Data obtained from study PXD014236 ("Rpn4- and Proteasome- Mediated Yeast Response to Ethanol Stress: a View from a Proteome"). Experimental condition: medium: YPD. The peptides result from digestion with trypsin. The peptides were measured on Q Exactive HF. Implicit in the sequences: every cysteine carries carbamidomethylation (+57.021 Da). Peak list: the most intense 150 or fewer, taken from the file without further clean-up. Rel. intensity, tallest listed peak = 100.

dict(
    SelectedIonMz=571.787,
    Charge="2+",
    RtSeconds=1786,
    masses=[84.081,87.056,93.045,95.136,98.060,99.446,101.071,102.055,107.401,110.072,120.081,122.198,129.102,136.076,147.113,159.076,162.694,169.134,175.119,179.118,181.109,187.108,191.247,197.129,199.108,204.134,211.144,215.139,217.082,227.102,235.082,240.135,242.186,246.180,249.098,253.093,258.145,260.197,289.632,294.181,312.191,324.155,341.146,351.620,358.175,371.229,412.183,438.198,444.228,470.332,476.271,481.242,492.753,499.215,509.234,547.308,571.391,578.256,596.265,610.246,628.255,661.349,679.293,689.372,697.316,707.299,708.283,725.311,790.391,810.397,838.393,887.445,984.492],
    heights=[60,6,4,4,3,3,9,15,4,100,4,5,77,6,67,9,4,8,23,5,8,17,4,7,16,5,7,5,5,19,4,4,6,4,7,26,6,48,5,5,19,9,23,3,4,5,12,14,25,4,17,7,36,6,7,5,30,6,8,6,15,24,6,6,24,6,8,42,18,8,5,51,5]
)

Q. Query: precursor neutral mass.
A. 1141.559 Da, the result of (m/z minus 1.00728) times 2.

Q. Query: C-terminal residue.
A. K = lysine.

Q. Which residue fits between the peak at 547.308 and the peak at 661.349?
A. Observed difference: 114.041. Matching residue: asparagine (N). Residue mass: 114.043.

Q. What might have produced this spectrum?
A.
1) SAPPENASELK (firm, 99%)

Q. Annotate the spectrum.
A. imm(K-NH3) (84.081); imm(N) (87.056); imm(E) (102.055); y1-H2O (129.102); y1 (147.113); b2 (159.076); y2-H2O (242.186); y2 (260.197); PPE internal (324.155); PEN internal (341.146); y3-H2O (371.229); PENA internal (412.183); PPEN internal (438.198); y8++ (444.228); y4 (476.271); y9++ (492.753); PENAS internal (499.215); PPENA internal (509.234); y5 (547.308); b6-H2O (578.256); b6 (596.265); PENASE internal (628.255); y6 (661.349); y7 (790.391); y8 (887.445); y9 (984.492)

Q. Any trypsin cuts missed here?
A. Missed cleavages: none.

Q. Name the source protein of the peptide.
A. Histidine--tRNA ligase, mitochondrial (HTS1, P07263), residues 343 to 353.